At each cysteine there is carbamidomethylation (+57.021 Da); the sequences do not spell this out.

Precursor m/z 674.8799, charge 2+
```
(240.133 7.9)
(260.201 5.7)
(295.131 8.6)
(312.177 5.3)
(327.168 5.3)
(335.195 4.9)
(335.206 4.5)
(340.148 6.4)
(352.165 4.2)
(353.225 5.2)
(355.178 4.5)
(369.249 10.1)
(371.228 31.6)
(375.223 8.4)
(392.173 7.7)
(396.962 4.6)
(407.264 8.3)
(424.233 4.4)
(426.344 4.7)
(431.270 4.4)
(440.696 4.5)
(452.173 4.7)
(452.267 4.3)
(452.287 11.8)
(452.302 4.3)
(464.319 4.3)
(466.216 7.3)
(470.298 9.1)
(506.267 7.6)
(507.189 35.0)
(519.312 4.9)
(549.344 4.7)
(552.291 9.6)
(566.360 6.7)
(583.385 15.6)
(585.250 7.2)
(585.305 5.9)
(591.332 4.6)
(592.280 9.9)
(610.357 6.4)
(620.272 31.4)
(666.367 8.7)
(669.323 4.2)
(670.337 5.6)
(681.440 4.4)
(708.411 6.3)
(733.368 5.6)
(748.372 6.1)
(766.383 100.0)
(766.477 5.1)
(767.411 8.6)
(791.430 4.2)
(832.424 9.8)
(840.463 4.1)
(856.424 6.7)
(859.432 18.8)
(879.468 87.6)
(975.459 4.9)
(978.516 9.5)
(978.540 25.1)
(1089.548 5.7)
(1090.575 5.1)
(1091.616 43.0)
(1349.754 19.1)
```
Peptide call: EKLVLPYMDIK
Match confidence: 0.99
Modifications: none
Molecular formula: C63H105N13O17S
Monoisotopic mass: 1347.7472 Da
Precursor error: -1.5 ppm
Intensity explained: 62%
Backbone bonds with an ion: 9 of 10
Protein: Probable isocitrate dehydrogenase [NADP], mitochondrial (idp1, O14254)
Species: Schizosaccharomyces pombe
Stretches of unproven order: I10-K11
Fragment annotation: b2-H2O = 240.133, y2 = 260.201, b3-H2O = 353.225, b3 = 371.228, y3 = 375.223, b4-H2O = 452.287, b4 = 470.298, y4 = 506.267, int. PYMD = 507.189, b5-NH3 = 566.360, b5 = 583.385, y10++ = 610.357, int. PYMDI = 620.272, precursor-NH3++ = 666.367, y5 = 669.323, y6-H2O = 748.372, y6 = 766.383, y7 = 879.468, y8 = 978.540, b9 = 1089.548, y9 = 1091.616

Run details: The analysed material came from Schizosaccharomyces pombe 927. The study identifies translational activators (Cbp7, Cbp8) and partners controlling Cytb and Cox1 synthesis in fission yeast mitochondria. cMyc-tagged Cbp7, Mrh5 and Ppr4 were immunoprecipitated from mitochondrial extracts, with an untagged wild type as control, and co-purifying proteins were identified by LC-MS/MS. The sample: material: mitochondria; extract: anti-cMyc immunoprecipitate. The sample was digested using trypsin. Measured on timsTOF Pro.